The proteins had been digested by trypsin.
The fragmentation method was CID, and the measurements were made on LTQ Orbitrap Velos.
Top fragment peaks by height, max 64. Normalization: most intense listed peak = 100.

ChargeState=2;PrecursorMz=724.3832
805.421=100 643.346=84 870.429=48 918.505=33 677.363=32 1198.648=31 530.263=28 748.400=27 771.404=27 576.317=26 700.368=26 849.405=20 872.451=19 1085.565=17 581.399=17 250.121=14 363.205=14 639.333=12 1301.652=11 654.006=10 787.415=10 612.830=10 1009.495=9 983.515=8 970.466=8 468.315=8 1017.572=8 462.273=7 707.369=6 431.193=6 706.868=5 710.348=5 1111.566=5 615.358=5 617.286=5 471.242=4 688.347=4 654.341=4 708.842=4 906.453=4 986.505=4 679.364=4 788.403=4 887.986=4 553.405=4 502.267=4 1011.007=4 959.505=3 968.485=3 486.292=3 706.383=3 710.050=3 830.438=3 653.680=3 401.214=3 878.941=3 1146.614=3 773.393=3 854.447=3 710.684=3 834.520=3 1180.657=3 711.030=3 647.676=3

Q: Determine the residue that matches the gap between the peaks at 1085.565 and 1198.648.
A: Observed difference: 113.083. Matching residue: leucine or isoleucine (L/I). Residue mass: 113.084.

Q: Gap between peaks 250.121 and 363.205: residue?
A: The separation is 113.084, consistent with leucine or isoleucine (L/I) at residue mass 113.084.

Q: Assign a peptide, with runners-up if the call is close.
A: AVMEVLGATNVLCK (prob. 99%)

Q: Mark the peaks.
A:
250.121,y2
363.205,y3
431.193,b4
462.273,y4
502.267,a5
530.263,b5
576.317,y5
639.333,y12^2+
643.346,b6
677.363,y6
700.368,b7
748.400,y7
771.404,b8
787.415,y8-H2O
805.421,y8
854.447,b9-H2O
872.451,b9
918.505,y9
968.485,b10-H2O
1017.572,y10
1085.565,b11
1146.614,y11
1198.648,b12
1301.652,b13

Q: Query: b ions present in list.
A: b4, b5, b6, b7, b8, b9, b11, b12 and b13.

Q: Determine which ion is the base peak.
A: Identity of m/z 805.421: y8 - the last 8 residues (GATNVLCK), charge 1+.

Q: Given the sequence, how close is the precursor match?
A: Theoretical m/z = 724.3860, thus error = -3.9 ppm.